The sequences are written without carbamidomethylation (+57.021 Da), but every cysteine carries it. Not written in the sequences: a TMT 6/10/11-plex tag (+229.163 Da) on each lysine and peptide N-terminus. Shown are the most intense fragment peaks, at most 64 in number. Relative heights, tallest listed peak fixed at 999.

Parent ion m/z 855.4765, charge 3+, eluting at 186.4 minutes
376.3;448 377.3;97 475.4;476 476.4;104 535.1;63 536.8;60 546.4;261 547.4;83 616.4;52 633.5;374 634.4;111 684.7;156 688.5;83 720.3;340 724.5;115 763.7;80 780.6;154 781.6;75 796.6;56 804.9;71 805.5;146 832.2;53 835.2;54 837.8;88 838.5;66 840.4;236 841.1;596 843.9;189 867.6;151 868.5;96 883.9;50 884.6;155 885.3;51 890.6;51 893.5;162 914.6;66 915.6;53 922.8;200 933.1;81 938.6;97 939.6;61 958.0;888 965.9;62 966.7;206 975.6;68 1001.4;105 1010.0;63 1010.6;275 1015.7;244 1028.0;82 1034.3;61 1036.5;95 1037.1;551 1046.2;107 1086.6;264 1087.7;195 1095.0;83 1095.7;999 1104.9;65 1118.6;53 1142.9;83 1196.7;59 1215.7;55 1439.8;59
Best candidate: SWSAGPVTAPLAASTASFSAVK (almost certain, 99%)
Monoisotopic mass: 2563.4052 Da
Error: +1.0 ppm
Bond coverage: 12 of 21
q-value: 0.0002
Species: Homo sapiens
Observed mass: 2563.408 Da
Identified fragments: 376.3 y1; 377.3 y1 isotope; 475.4 y2; 476.4 y2 isotope; 546.4 y3; 547.4 y3 isotope; 616.4 y4-NH3; 633.5 y4; 634.4 y4 isotope; 684.7 b12^2+; 720.3 b13^2+; 780.6 y5; 781.6 y5 isotope; 840.4 b16-H2O^2+; 867.6 y6; 868.5 y6 isotope; 914.6 b7; 938.6 y7; 939.6 y7 isotope; 966.7 b18^2+; 1010.0 b19^2+; 1015.7 b8; 1036.5 b20-H2O^2+; 1086.6 b9; 1087.7 b9 isotope; 1095.0 b21^2+

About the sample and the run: In terms of species, the sample is from Homo sapiens. Sample details: run type: fraction series; strain: Jurkat; material: cells; health: T-cell acute lymphoblastic leukemia cell line; time: 4 hours; tmt channels: vehicle (DMSO) x3, ALV1 1 µM, ALV2 1 µM; fraction: 9. Protein digestion was performed with trypsin. The measurements used Orbitrap Fusion Lumos as the mass spectrometer and CID for fragmentation. The fragment scans are low resolution (about ±0.5 m/z).